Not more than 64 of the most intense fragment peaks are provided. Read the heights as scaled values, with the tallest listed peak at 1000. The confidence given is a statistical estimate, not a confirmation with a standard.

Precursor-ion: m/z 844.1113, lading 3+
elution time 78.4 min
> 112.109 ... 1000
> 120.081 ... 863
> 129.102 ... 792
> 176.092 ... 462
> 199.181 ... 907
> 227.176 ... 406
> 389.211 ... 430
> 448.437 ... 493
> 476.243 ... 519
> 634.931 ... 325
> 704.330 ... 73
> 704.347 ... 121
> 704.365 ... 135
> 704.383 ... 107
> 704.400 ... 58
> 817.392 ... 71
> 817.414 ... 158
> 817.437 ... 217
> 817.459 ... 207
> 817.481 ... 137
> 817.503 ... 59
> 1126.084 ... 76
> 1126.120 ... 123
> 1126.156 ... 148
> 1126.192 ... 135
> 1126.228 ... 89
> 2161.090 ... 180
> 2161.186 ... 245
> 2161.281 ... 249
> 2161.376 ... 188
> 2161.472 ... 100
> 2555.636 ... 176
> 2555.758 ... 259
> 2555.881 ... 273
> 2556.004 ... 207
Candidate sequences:
1. ILIDETGELLADTDTIIDLSQNK 0.60
Peak annotations: 389.211 is y3 | 476.243 is y4 | 704.347 is y6 | 817.437 is y7 | 227.176 is b2 | 129.102 is y1-H2O | 199.181 is a2

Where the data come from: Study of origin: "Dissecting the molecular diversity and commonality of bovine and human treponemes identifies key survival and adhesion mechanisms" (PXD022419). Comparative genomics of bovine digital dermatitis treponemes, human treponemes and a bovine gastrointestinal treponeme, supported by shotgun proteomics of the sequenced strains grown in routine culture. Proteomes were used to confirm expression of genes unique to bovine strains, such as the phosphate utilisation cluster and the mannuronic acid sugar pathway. Conditions of this sample: organism: Treponema pedis; material: cell pellet. Proteins were cut into peptides with trypsin. Acquisition was done on Q Exactive.